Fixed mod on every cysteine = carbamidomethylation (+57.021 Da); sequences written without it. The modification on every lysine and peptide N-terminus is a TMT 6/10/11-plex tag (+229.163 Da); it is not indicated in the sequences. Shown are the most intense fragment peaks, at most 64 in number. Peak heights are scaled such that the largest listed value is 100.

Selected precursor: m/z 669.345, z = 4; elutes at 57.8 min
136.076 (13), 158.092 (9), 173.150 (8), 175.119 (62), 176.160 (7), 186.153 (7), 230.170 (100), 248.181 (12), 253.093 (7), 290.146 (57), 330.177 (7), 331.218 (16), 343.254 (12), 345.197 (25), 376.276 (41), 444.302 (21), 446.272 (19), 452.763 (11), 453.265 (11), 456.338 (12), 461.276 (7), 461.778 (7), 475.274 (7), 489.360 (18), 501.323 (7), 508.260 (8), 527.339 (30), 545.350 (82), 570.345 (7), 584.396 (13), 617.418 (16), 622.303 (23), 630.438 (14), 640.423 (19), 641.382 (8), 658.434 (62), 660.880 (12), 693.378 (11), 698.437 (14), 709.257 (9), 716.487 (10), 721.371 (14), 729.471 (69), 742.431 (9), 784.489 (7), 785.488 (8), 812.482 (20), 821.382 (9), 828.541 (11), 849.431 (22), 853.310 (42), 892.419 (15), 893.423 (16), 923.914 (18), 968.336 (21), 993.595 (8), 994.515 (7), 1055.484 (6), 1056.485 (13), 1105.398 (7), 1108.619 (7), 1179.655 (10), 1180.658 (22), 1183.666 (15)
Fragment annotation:
m/z 158.092: y(1)-NH3
m/z 175.119: y(1)
m/z 230.170: intact tag
m/z 253.093: HD internal
m/z 290.146: y(2)
m/z 331.218: b(1)
m/z 444.302: b(2)
m/z 527.339: b(3)-H2O
m/z 545.350: b(3)
m/z 570.345: PDK internal
m/z 630.438: a(4)
m/z 640.423: b(4)-H2O
m/z 641.382: PDKA internal
m/z 658.434: b(4)
m/z 709.257: y(6)
m/z 729.471: b(5)
m/z 742.431: PDKAT internal
m/z 785.488: b(11) 2+
m/z 828.541: b(6)
m/z 853.310: y(8)
m/z 923.914: y(15) 2+
m/z 968.336: y(9)
m/z 1105.398: y(10)
Matches: {"TITIAVPDKATHDGSSCGDDR": "99%"}
Intensity explained: 57% | Stretches of unproven order: P7-T11, G14-S15, S16-D19
Probable second peptide in the scan: DYNVQIK [z=2] - y(1) 376.276, y(2) 489.360, b(2) 508.260, y(3) 617.418, b(3) 622.303, y(4) 716.487, b(4) 721.371, b(5) 849.431, y(6) 993.595

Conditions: The sample was prepared from Mus musculus. Recorded for this sample: material: liver. Digest: trypsin. Tandem mass spectra were obtained on Q Exactive HF.